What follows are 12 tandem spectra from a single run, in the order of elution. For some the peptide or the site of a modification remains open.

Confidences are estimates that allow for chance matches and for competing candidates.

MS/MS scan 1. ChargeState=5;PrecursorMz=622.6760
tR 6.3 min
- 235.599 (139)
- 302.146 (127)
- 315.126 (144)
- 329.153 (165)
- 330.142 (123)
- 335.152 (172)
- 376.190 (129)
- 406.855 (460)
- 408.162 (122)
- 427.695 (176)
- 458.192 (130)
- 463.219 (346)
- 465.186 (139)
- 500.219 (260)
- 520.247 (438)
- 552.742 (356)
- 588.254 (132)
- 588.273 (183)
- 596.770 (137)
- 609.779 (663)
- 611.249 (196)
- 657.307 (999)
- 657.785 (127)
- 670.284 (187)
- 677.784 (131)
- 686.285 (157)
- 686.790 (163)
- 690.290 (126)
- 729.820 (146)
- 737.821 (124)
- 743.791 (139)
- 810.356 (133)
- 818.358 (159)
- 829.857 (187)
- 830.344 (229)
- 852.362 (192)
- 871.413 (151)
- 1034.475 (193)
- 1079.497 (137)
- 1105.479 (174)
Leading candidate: HGSGSGQSPGHGQRGSGSGQSPSYGRHGSGSGR isolated at M+2
Certainty: very low, 30%
Alternatives: HGSGSGQSPGHGQRGSGSGQ[+0.9840]SPSYGRHGSGSGR isolated at M+1 (very low, 20%); HGSGSGQSPGHGQ[+0.9840]RGSGSGQSPSYGRHGSGSGR isolated at M+1 (very low, 5%)
Interpreted peaks, assuming the first: y3-NH3 302.146, y7++ 329.153, y4 376.190, b5-H2O 408.162, y5 463.219, b6-H2O 465.186, y6 520.247, b7 611.249, y7 657.307, b16++ 737.821, b19-NH3++ 829.857, b10 852.362

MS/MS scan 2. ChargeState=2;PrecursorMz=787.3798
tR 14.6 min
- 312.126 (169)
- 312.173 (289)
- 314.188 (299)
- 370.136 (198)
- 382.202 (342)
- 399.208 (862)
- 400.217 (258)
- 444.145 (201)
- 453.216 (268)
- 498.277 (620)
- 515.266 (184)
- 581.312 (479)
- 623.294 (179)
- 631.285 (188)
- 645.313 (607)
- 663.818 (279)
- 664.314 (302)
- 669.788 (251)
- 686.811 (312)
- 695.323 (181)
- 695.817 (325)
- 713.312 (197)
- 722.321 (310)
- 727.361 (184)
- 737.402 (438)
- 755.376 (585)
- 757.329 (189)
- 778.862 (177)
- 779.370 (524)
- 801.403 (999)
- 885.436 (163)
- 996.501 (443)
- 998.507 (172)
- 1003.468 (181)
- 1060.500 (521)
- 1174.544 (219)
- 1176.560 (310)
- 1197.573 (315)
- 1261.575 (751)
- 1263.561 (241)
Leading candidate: LAQSNGW[+15.9949]GVM[+15.9949]VSHR
Certainty: high, 90%
Mods: oxidation on W7 and oxidation on M10
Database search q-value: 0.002
Interpreted peaks: y2 312.173, b4-H2O 382.202, y3 399.208, b4 400.217, y4 498.277, y5-CH4SO 581.312, y11++ 631.285, y5 645.313, y12-NH3++ 686.811, y12++ 695.323, y13-NH3++ 722.321, y6-NH3 727.361, y7-CH4SO 737.402, precursor-CH4SO++ 755.376, precursor-NH3++ 778.862, y7 801.403, y9-CH4SO 996.501, y8 1003.468, y9 1060.500, y10 1174.544, y11-CH4SO 1197.573, y11 1261.575

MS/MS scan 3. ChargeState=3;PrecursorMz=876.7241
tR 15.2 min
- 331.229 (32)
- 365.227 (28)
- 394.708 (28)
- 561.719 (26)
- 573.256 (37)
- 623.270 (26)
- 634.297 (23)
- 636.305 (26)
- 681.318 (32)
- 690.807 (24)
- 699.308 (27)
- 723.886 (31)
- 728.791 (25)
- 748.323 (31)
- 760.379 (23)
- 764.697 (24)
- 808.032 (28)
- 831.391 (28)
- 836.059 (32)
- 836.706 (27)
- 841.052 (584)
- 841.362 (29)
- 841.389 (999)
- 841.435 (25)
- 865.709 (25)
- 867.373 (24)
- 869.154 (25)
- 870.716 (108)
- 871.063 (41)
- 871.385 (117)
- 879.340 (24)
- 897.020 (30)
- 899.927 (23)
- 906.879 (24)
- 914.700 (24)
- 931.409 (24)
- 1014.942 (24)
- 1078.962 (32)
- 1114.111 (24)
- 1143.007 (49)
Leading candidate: not identified

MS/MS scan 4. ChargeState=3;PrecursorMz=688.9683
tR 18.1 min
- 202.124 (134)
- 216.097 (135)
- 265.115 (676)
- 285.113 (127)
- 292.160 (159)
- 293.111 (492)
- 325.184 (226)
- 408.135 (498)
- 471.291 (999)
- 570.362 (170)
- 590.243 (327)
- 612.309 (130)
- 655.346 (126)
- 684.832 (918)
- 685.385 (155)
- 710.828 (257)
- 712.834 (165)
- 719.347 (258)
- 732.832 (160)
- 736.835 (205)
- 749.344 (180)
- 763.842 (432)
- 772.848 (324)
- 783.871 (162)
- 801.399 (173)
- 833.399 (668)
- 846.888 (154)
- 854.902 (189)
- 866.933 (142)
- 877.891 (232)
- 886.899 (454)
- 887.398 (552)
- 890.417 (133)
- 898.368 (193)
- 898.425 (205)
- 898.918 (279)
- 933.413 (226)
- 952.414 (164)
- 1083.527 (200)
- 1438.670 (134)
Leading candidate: YEDIC[+57.0215]P[+15.9949]STHNM[+15.9949]DVPNIK
Certainty: very low, 30%
Interpreted peaks: a2 265.115, b2 293.111, PNI internal 325.184, b3 408.135, y4 471.291, y5 570.362, y6 685.385, y13-H2O++ 763.842, y13++ 772.848, y15-CH4SO++ 854.902, y15-H2O++ 877.891, y15++ 886.899, y15++ iso1 887.398, y9 1083.527

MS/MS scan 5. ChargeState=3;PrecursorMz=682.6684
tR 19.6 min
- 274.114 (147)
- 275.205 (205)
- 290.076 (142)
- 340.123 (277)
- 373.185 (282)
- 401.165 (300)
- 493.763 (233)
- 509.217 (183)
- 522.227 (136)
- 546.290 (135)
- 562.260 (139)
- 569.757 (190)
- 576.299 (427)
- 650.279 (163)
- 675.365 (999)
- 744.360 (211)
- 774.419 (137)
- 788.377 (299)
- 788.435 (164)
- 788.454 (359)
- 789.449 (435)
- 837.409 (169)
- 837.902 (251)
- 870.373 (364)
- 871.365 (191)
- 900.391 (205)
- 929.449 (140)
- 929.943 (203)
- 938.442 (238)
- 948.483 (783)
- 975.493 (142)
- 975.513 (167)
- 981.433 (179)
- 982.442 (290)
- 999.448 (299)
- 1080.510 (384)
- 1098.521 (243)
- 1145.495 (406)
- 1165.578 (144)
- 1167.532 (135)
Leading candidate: VAW[+15.9949]VSHDSTVC[+57.0215]LVDADKK
Certainty: high, 90%
Mods: oxidation on W3 and carbamidomethylation on C11
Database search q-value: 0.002
Interpreted peaks: y2 275.205, SHD internal 340.123, b3 373.185, VDAD internal 401.165, y5 576.299, y6 675.365, y13++ 744.360, y7 788.454, y15++ 837.409, y16-H2O++ 929.449, y16-NH3++ 929.943, y16++ 938.442, y8 948.483, b9-H2O 981.433, b9 999.448, b10-H2O 1080.510, b10 1098.521

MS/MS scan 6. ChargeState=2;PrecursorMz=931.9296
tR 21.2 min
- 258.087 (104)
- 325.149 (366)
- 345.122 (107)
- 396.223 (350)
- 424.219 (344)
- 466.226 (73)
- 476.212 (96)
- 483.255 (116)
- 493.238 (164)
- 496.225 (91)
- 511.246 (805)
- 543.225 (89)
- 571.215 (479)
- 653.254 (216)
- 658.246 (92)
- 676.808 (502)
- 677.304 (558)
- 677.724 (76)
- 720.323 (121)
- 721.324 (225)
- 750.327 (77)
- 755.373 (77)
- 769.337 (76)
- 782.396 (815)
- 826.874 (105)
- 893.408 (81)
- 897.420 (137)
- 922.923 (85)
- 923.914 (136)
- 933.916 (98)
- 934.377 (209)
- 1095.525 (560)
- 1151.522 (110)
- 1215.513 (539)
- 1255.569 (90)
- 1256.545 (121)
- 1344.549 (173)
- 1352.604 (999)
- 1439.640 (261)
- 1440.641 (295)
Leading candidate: [-18.0106]-EVNVSPC[+57.0215]PTDPC[+57.0215]QLHK
Certainty: moderate, 75%
Interpreted peaks: b3 325.149, SPC[+57.0215] internal 345.122, a4 396.223, b4 424.219, a5 483.255, b5-H2O 493.238, b5 511.246, PC[+57.0215]PTD internal 571.215, y11++ 676.808, y11++ iso1 677.304, y12++ 720.323, b7-H2O 750.327, y6 782.396, y14++ 826.874, y7 897.420, precursor-H2O++ 922.923, y9 1095.525, y10 1255.569, y11 1352.604, y12 1439.640, y12 iso1 1440.641

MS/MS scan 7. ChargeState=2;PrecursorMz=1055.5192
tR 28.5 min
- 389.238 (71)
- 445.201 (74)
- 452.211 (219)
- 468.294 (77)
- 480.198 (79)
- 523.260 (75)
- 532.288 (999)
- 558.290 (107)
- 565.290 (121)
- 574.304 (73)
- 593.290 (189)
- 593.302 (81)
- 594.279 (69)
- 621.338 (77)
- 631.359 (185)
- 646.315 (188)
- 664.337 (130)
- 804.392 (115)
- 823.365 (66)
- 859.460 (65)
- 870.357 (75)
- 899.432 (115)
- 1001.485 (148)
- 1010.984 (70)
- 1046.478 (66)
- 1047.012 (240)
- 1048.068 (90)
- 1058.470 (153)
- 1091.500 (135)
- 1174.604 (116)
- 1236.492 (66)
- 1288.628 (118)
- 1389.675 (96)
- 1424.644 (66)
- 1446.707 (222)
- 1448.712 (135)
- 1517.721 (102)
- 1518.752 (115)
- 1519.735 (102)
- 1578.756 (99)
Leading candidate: ATGSYIAGTNGNSN[+0.9840]GLVPM[+15.9949]LR
Certainty: low, 55%
Alternatives: ATGSYIAGTNGN[+0.9840]SNGLVPM[+15.9949]LR (very low, 10%); ATGSYIAGTN[+0.9840]GNSNGLVPM[+15.9949]LR (very low, 5%); ATGSYIAGTNGNSN[+0.9840]GLVP[+15.9949]MLR (very low, 5%)
Interpreted peaks, assuming the first: y4-CH4SO 468.294, y4 532.288, b6 593.290, y5 631.359, b7-H2O 646.315, b7 664.337, b9-H2O 804.392, y20-H2O++ 1010.984, precursor-NH3++ 1047.012, y11 1174.604, y12 1288.628, y13 1389.675, y14 1446.707, y15 1517.721, b17 1578.756

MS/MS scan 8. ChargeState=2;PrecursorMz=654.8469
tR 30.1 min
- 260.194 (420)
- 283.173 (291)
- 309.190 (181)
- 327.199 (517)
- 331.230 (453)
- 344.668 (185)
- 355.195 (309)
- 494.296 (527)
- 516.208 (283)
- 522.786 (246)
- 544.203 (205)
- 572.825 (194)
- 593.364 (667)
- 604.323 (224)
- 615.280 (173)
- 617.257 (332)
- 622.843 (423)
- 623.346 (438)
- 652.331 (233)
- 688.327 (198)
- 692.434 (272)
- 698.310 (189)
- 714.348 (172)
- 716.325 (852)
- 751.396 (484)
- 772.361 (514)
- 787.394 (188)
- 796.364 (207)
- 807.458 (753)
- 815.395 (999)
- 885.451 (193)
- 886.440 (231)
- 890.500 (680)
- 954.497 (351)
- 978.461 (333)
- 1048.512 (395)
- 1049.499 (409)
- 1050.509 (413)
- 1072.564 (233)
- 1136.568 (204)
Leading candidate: TVT[-18.0106]AM[+15.9949]DVVYALK
Certainty: moderate, 65%
Alternatives: T[-18.0106]VTAM[+15.9949]DVVYALK (very low, 25%)
Interpreted peaks, assuming the first: y2 260.194, y3 331.230, b4 355.195, y4 494.296, y5 593.364, y11++ 604.323, b6 617.257, precursor-CH4SO++ 622.843, precursor-CH4SO++ iso1 623.346, b7-CH4SO 652.331, a7 688.327, y6 692.434, b7-H2O 698.310, b7 716.325, b8-CH4SO 751.396, a8 787.394, y7 807.458, b8 815.395, y8-CH4SO 890.500, y8 954.497, b9 978.461, b10 1049.499, b10 iso1 1050.509

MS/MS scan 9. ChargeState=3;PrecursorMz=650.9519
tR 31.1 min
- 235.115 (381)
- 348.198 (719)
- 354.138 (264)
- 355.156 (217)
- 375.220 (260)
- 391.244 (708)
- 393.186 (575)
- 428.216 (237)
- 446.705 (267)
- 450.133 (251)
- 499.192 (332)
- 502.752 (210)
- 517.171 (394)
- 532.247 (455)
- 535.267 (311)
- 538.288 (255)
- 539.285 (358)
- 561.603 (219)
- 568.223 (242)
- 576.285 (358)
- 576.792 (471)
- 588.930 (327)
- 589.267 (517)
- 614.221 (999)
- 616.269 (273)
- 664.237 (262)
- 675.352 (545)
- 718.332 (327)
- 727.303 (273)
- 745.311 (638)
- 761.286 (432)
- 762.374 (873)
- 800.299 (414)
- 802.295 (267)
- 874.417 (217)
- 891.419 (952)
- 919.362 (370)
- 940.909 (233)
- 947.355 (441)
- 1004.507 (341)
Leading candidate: ADPHLC[+47.9847]DFLESHYLDK
Certainty: very low, 35%
Interpreted peaks: ESH internal 354.138, y3 375.220, y8++ 502.752, HLC[+47.9847]D internal 517.171, y4 538.288, y9++ 576.285, y9++ iso1 576.792, y14+++ 588.930, y14+++ iso1 589.267, PHLC[+47.9847]D internal 614.221, y5 675.352, PHLC[+47.9847]DF internal 761.286, y6 762.374, b7 800.299, y7 891.419, a8 919.362, b8 947.355, y8 1004.507

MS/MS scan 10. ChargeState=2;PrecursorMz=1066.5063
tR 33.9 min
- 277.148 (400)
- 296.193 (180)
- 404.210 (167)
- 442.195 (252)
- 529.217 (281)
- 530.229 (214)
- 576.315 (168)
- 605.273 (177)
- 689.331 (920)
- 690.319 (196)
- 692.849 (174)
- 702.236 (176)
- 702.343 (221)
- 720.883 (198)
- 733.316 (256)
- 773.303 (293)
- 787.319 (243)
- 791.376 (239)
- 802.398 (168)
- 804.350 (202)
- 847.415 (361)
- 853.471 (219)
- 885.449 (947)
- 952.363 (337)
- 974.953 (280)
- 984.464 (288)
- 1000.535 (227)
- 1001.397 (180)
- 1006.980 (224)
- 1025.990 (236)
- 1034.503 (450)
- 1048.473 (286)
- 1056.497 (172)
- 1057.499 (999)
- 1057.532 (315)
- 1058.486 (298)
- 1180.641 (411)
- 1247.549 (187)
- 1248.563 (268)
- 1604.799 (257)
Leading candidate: TPQDSP[+15.9949]M[+15.9949]YPVVPVHLDGTF
Certainty: low, 40%
Interpreted peaks: b4 442.195, b5 529.217, y6 689.331, y14++ 802.398, b15++ 847.415, y8 885.449, b8 952.363, b18-H2O++ 974.953, y18-H2O++ 1006.980, precursor-CH4SO++ 1034.503, precursor-H2O++ 1057.499, y11 1180.641, b11 1247.549, b11 iso1 1248.563

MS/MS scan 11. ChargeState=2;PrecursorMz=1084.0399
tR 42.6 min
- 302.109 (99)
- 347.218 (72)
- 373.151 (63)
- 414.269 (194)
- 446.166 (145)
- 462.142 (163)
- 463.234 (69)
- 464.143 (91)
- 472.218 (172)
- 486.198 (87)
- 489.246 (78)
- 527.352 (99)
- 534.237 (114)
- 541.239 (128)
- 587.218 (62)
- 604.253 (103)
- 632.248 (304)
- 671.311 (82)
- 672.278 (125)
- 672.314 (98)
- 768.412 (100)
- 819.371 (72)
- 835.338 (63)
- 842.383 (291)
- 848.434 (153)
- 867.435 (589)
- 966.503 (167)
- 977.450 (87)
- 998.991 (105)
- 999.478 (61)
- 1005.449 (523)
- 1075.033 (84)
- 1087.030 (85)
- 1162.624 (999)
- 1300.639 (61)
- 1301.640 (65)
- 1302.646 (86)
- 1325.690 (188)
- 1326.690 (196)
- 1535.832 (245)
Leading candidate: VAWDC[+57.0215]PIYPVVPVHLDGT[-18.0106]F
Certainty: very low, 20%
Alternatives: VAWDC[+57.0215]PIYPVVPVHLD[-18.0106]GTF (very low, 20%)
Interpreted peaks, assuming the first: AWD internal 373.151, WDC[+57.0215] internal 462.142, b4 472.218, DC[+57.0215]PI internal 486.198, C[+57.0215]PIY internal 534.237, a5 604.253, b5 632.248, y6 671.311, y14++ 768.412, b7 842.383, y15++ 848.434, y8 867.435, y9 966.503, a8 977.450, y17++ 998.991, b8 1005.449, precursor-H2O++ 1075.033, y11 1162.624, b11 1300.639, b11 iso1 1301.640, b11 iso2 1302.646, y12 1325.690, y12 iso1 1326.690, y14 1535.832

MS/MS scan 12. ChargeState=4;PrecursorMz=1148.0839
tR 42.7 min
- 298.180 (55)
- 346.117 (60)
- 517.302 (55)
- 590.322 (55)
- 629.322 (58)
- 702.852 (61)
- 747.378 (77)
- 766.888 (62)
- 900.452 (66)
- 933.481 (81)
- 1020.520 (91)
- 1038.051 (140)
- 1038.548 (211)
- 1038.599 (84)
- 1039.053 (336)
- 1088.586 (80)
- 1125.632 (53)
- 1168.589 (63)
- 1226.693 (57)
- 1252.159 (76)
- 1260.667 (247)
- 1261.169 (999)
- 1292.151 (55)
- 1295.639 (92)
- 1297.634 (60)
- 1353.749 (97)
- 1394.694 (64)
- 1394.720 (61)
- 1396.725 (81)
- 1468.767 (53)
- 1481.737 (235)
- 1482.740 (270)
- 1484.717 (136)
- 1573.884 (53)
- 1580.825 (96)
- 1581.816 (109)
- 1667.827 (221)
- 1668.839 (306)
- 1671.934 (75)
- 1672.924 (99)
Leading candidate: none found

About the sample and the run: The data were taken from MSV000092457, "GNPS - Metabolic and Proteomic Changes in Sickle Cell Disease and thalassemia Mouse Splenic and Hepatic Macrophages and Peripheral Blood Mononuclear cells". Biological source: Mus musculus. The study asks how macrophage metabolism and proteome are reprogrammed in two mouse models of beta-globin disorders: Berkeley sickle cell mice (Berk-ss) and beta-thalassemia mice (Hbbth3/+). Both are compared with background C57BL6/J mice. Spleen macrophages, liver macrophages and peripheral blood mononuclear cells were profiled by metabolomics and proteomics. Recorded for this sample: material: spleen macrophages; health: beta-thalassemia; genotype: Hbbth3/+ (heterozygous beta1/beta2 globin deletion). Cleaved with trypsin. The instrument was timsTOF Pro 2.